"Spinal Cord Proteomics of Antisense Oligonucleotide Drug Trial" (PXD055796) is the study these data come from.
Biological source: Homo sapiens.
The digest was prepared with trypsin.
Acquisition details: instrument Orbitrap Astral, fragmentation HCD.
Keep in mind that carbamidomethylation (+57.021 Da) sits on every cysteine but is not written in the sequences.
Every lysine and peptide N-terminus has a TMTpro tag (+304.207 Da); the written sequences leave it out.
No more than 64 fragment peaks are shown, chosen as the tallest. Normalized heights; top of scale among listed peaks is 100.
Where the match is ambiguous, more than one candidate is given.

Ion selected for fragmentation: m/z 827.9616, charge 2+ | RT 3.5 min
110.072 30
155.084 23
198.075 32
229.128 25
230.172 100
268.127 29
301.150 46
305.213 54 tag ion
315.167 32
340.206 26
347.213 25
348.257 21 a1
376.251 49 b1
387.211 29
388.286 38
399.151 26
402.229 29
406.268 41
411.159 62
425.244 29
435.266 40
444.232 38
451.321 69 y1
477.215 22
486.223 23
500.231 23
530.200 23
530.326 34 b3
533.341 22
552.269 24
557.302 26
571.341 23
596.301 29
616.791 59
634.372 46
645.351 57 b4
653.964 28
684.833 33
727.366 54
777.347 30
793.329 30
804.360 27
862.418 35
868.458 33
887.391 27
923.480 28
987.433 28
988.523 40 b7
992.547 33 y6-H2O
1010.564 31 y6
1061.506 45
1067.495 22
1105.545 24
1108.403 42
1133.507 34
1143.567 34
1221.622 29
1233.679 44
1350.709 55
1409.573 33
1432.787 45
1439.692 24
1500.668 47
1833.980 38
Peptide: AGPDLTESEK
Est. probability: 0.90
Alternative assignments: nothing close
Calculated monoisotopic mass: 1653.9071 Da
Explained intensity: 17%
Bonds covered: 5 of 9
Order not shown by the fragments: G2-P3, L5-E7, S8-E9